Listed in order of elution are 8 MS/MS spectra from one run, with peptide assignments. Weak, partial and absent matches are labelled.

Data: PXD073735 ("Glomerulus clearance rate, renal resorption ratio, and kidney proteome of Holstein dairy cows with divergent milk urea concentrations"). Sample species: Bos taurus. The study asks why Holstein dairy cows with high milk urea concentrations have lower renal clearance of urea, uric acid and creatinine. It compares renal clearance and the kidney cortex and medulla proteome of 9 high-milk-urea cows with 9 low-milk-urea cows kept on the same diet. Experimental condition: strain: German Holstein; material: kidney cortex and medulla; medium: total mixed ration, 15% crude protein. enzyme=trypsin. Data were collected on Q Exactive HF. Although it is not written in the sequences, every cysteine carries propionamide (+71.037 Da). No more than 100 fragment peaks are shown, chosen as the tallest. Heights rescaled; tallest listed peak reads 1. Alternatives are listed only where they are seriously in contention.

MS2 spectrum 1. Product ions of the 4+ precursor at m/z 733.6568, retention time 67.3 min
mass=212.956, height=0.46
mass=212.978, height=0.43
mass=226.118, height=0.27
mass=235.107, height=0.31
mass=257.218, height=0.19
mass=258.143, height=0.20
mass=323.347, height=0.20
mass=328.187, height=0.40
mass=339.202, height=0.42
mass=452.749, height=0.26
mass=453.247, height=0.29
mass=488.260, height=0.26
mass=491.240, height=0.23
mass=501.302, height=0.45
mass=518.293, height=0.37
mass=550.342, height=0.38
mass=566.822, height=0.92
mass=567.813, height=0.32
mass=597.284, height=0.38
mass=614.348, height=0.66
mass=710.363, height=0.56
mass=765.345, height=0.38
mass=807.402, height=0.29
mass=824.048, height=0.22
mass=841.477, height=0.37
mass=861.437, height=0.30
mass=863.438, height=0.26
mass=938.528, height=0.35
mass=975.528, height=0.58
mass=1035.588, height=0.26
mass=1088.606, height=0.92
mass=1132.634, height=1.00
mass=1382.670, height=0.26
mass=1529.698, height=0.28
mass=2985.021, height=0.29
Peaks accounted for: 226.118 (b3-NH3); 258.143 (y2-NH3); 339.202 (LPQ internal); 452.749 (b9 2+); 453.247 (b9 2+ M+1); 488.260 (b10 2+); 518.293 (y9 2+); 550.342 (b6); 566.822 (y10 2+); 597.284 (PLQEE internal); 614.348 (y5); 841.477 (y7); 938.528 (y8); 975.528 (b10); 1035.588 (y9); 1088.606 (b11); 1132.634 (y10)
Proposed peptide: KGGPPLPQEAIPLQEELPPPQVPIEQK picked at isotope +2 [0.90]
Protein: Extracellular matrix protein 1 (ECM1, A0ABI0P3X9)
Organism: Bos taurus

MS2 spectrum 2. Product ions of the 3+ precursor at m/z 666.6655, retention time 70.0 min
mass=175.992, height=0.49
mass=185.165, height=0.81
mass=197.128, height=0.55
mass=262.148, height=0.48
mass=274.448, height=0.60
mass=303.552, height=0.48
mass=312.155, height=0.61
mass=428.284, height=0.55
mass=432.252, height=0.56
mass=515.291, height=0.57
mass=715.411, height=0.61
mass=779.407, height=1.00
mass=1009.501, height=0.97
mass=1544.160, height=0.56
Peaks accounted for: 262.148 (y2); 312.155 (b3-H2O); 432.252 (y4); 515.291 (y5-CH4SO); 715.411 (y7-CH4SO); 779.407 (y7); 1009.501 (y9)
Proposed peptide: ESLAQTSSAITESLM(+15.99)GISR picked at isotope +1 [0.60]

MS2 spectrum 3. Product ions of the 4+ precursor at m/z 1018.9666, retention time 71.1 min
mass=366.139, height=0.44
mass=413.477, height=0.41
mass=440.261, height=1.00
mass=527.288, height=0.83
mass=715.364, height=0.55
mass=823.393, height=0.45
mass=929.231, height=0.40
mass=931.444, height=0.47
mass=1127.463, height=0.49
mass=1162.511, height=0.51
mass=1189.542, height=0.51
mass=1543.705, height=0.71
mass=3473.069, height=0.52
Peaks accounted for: 440.261 (y4); 527.288 (y5); 715.364 (y7); 931.444 (y9); 1162.511 (b11); 1189.542 (y11); 1543.705 (y15)
Proposed peptide: ETGSECGNLSLPDVEDSPAASSPLTPASVEESESTSPAPR picked at isotope +1 [0.60]

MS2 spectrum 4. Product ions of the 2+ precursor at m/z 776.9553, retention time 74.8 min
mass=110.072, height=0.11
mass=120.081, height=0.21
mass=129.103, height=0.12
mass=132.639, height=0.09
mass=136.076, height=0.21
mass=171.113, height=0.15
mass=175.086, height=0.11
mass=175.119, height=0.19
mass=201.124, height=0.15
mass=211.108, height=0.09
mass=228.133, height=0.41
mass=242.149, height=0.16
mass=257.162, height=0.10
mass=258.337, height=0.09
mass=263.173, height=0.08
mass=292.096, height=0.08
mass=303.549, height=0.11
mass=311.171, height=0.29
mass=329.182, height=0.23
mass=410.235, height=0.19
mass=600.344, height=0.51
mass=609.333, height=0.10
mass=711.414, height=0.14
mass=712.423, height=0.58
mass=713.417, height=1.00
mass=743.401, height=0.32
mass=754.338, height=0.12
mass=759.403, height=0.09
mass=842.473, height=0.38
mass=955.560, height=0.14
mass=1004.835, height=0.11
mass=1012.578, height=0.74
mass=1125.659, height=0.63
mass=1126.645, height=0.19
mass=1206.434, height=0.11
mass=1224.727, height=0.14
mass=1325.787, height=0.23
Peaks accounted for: 171.113 (LG internal); 175.119 (y1); 201.124 (TV internal); 211.108 (b2-NH3); 228.133 (b2); 311.171 (b3-H2O); 329.182 (b3); 410.235 (b4-H2O); 600.344 (y6); 743.401 (y7); 842.473 (y8); 955.560 (y9); 1012.578 (y10); 1125.659 (y11); 1224.727 (y12); 1325.787 (y13)
Proposed peptide: VQTVLGLVE(+14.02)PGTLGR [0.90]
Protein: N-acetyltaurine hydrolase (PTER, A6QLJ8)
Organism: Bos taurus

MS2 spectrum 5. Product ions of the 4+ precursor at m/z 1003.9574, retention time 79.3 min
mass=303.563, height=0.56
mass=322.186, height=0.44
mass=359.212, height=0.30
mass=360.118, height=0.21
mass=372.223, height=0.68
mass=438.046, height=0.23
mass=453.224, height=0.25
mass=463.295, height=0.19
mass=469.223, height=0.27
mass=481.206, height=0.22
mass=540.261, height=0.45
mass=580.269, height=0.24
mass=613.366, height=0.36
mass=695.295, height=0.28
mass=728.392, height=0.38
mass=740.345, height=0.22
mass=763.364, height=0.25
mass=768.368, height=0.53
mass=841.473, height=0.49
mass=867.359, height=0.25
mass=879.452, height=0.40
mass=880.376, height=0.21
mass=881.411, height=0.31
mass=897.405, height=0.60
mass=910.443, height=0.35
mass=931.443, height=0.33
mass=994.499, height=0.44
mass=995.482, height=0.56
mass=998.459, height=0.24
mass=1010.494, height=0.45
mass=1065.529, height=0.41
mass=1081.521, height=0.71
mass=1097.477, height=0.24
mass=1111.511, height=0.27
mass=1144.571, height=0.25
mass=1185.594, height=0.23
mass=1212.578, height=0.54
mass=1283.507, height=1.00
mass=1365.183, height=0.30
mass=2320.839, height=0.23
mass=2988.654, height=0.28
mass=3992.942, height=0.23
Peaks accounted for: 322.186 (y2); 469.223 (y3); 540.261 (y4); 768.368 (y6); 880.376 (y7-NH3); 897.405 (y7); 998.459 (y18 2+); 1010.494 (y8); 1081.521 (y9); 1111.511 (y21-NH3 2+); 1144.571 (b11); 1212.578 (y10)
Proposed peptide: MAAISESNINLCGSHCGVSIGEDGPSQMALEDLAM(+15.99)FR picked at isotope +1 [0.90]
Protein: Transketolase (TKT, Q6B855)
Organism: Bos taurus

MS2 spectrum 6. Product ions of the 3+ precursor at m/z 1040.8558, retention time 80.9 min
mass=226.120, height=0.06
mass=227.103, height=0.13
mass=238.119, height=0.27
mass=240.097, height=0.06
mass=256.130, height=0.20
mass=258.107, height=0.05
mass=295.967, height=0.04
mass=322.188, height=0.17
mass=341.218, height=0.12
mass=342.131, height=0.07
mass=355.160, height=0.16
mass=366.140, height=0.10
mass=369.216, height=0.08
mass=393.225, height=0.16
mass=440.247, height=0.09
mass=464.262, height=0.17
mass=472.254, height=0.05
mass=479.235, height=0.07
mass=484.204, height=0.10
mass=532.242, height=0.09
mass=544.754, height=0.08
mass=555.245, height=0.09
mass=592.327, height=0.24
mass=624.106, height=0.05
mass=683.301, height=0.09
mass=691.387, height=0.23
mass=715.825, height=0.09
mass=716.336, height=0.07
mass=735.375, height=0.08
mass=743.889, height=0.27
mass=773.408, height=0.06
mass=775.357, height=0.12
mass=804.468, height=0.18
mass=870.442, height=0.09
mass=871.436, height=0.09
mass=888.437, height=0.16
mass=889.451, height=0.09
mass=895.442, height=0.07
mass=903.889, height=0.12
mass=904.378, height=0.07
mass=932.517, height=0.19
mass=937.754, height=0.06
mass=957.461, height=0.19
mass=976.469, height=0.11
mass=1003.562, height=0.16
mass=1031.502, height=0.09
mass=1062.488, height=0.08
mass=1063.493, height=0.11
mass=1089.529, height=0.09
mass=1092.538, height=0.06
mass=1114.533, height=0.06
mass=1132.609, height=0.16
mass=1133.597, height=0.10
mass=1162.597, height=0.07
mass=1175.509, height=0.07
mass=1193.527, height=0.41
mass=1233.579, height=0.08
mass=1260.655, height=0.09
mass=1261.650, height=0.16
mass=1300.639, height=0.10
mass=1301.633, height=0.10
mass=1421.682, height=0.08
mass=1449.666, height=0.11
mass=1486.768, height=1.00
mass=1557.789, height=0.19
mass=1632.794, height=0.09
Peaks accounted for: 227.103 (PE internal); 238.119 (PTG-H2O internal); 240.097 (EQ-H2O internal); 256.130 (PTG internal); 258.107 (EQ internal); 322.188 (y2); 341.218 (QLV internal); 355.160 (PEQ internal); 393.225 (y3); 440.247 (PTGLA internal); 464.262 (y4); 484.204 (PEQE internal); 532.242 (PGFTE internal); 592.327 (y5); 683.301 (PEQEAQ internal); 691.387 (y6); 735.375 (y13-NH3 2+); 743.889 (y13 2+); 804.468 (y7); 870.442 (b9-H2O); 888.437 (b9); 932.517 (y8); 1003.562 (y9); 1062.488 (b10); 1063.493 (b10 M+1); 1132.609 (y10); 1175.509 (b11-H2O); 1193.527 (b11); 1260.655 (y11); 1261.650 (y11 M+1); 1486.768 (y13); 1557.789 (y14); 1632.794 (b16)
Proposed peptide: LPGFTETAACMPTGLAPEQEAQLVQAAFR picked at isotope +2 [0.99]

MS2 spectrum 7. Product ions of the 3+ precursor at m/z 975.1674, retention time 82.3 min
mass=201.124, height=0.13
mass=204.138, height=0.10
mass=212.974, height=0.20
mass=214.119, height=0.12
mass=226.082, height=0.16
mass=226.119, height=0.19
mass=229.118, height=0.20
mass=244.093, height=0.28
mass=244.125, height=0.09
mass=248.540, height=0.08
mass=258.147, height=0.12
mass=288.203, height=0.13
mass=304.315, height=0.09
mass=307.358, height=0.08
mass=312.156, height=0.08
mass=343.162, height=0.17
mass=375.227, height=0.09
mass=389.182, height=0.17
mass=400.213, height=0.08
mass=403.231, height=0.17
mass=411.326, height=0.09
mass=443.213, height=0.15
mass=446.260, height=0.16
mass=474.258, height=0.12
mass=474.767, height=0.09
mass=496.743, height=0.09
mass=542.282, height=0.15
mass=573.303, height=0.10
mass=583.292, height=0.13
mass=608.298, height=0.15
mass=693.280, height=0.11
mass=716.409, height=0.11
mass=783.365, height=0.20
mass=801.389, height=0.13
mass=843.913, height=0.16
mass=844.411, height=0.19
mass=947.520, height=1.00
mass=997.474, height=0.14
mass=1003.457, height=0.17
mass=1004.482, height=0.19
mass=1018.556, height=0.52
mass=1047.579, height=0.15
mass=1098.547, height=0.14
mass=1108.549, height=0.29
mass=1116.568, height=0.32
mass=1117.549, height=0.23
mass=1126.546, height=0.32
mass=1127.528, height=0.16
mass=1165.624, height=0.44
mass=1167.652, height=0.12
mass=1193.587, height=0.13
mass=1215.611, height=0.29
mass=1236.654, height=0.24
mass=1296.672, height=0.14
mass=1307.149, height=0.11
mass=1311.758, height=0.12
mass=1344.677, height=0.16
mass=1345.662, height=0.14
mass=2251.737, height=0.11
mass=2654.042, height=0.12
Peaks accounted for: nothing assigned
Proposed peptide: unidentified

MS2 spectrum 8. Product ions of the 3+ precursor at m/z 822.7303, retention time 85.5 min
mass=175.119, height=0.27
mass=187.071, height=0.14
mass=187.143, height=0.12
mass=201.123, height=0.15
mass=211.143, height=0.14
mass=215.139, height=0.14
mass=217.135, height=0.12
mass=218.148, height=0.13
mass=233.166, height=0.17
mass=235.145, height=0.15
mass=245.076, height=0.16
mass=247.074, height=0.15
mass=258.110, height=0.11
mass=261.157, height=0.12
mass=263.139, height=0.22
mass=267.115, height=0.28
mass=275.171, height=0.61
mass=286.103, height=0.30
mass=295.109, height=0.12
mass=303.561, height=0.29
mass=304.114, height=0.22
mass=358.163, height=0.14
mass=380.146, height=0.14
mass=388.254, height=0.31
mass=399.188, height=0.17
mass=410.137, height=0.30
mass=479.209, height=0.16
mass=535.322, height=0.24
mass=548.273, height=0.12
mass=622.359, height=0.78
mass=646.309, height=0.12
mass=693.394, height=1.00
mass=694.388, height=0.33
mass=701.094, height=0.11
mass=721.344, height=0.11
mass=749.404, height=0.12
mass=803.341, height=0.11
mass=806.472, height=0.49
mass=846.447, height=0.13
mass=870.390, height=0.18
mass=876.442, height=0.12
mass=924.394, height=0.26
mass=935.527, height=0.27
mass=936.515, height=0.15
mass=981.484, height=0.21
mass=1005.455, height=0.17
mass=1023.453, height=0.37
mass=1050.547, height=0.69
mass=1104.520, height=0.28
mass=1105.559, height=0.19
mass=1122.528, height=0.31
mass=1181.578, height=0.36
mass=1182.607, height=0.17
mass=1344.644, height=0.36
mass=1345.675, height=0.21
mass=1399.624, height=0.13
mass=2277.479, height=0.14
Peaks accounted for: 187.143 (TI-CO internal); 201.123 (y2-NH3); 215.139 (TI internal); 218.148 (y2); 233.166 (FI-CO internal); 235.145 (YV-CO internal); 245.076 (DE internal); 247.074 (MD internal); 261.157 (FI internal); 263.139 (YV internal); 267.115 (YM-CO internal); 275.171 (y3); 286.103 (b3-H2O); 295.109 (YM internal); 304.114 (b3); 380.146 (TDY internal); 388.254 (y4); 399.188 (b4-H2O); 410.137 (YMD internal); 479.209 (TDYV internal); 535.322 (y5); 622.359 (y6); 646.309 (b6); 693.394 (y7); 806.472 (y8); 924.394 (b8); 935.527 (y9); 1005.455 (b9-H2O); 1023.453 (b9); 1050.547 (y10); 1104.520 (b10-H2O); 1122.528 (b10); 1181.578 (y11); 1344.644 (y12); 1399.624 (b12-NH3)
Proposed peptide: SDTIQTDYVVYMDELASFIGAK [0.99]
Protein: Flavin-containing monooxygenase 3 (FMO3, Q8HYJ9)
Organism: Bos taurus